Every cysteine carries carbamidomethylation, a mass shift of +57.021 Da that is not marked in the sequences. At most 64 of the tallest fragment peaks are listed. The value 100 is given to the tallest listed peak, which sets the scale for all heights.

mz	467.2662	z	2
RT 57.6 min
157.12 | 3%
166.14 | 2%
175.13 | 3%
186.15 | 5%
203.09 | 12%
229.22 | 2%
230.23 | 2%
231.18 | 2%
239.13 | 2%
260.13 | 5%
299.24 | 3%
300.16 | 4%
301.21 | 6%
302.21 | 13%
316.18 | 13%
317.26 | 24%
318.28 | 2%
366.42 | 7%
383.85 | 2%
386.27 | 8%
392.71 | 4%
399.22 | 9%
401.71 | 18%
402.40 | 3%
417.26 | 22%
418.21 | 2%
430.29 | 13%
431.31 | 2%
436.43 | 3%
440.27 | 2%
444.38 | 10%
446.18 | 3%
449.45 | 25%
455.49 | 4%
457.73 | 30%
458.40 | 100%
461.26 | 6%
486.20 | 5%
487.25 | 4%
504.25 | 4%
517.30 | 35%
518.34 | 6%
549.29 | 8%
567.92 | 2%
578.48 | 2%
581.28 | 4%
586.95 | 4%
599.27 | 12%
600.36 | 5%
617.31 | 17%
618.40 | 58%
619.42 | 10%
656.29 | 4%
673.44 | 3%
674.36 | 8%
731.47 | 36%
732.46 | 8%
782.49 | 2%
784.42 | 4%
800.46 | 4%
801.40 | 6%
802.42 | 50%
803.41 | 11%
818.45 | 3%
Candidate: SN[+0.9840]LTSLGKL
Assignment confidence: 0.95
Molecular formula: C40H72N10O15; Calculated mass: 932.5179 Da; Explained intensity: 72%; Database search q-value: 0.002; Protein's organism: Homo sapiens; Measured neutral mass: 932.518 Da
Matched peaks: 175.13 a2; 186.15 b2-NH3; 203.09 b2; 260.13 y2; 316.18 b3; 317.26 y3; 399.22 b4-H2O; 401.71 b8^2+; 417.26 b4; 418.21 b4 isotope; 430.29 y4; 431.31 y4 isotope; 458.40 prec-H2O^2+; 486.20 b5-H2O; 504.25 b5; 517.30 y5; 518.34 y5 isotope; 599.27 b6-H2O; 617.31 b6; 618.40 y6; 619.42 y6 isotope; 656.29 b7-H2O; 674.36 b7; 731.47 y7; 732.46 y7 isotope; 784.42 b8-H2O; 802.42 b8; 803.41 b8 isotope

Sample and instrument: The origin of the sample is Homo sapiens. Sample conditions: method: Orbitrap Fusion Lumos, chymotrypsin digest, CID. Proteins were digested with chymotrypsin. Ion dissociation was performed by CID. Fragment tolerance: 0.5 m/z.